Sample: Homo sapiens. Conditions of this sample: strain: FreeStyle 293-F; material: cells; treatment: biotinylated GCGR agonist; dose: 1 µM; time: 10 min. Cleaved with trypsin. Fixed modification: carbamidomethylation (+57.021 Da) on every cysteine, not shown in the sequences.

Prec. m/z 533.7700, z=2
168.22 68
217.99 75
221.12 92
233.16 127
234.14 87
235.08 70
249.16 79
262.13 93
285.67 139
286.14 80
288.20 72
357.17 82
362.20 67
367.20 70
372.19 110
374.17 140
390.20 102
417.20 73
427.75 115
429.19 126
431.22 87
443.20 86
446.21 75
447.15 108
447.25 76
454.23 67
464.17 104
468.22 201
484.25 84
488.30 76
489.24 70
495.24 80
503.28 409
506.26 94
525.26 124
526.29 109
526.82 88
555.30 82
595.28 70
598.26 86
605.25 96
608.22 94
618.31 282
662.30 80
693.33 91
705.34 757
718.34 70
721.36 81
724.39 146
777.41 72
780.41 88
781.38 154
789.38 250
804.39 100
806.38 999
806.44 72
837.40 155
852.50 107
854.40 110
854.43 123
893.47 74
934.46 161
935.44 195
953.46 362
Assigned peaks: 806.38 -> y_7, 705.34 -> y_6, 503.28 -> y_4, 953.46 -> y_8, 618.31 -> y_5, 468.22 -> y_8-H2O 2+, 935.44 -> y_8-H2O, 233.16 -> a_2, 525.26 -> parent-NH3 2+, 372.19 -> y_3-H2O, 390.20 -> y_3, 431.22 -> b_4-H2O, 362.20 -> b_3
Possible peptides:
* LFTSDLQDK | secure
Modifications: none
Molecular formula: C47H75N11O17
Precursor mass error: -8.2 ppm
Intensity explained: 44%
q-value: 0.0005
Species: Homo sapiens
Measured neutral mass: 1065.525 Da
Stretches of unproven order: Q7-K9